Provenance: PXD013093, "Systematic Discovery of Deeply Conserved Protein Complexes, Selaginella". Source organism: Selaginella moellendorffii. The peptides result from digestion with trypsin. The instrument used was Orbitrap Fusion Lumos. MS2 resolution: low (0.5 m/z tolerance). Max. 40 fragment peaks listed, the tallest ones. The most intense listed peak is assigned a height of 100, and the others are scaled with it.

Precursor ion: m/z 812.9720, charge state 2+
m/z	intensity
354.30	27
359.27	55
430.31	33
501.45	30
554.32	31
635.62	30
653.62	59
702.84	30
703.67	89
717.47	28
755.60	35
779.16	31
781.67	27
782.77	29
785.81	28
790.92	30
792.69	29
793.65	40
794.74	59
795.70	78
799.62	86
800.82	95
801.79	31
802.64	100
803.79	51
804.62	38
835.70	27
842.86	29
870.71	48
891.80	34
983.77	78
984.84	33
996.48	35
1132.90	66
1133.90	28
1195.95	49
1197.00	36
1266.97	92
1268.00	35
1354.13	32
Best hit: TTILNVLAGQLAASPR [firm]
Mods: none
Formula: C71H125N21O22
Calculated mass: 1623.9308 Da
Share of listed intensity explained: 36%
Bonds covered: 7 of 15
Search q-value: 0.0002
Peak identities:
b13 1266.97
y8 799.62
y10 983.77
y3 359.27
b12 1195.95
y9 870.71
b13 iso1 1268.00
b7 755.60
y10 iso1 984.84
y4 430.31
b14 1354.13
y5 501.45
y8-NH3 782.77
y8-H2O 781.67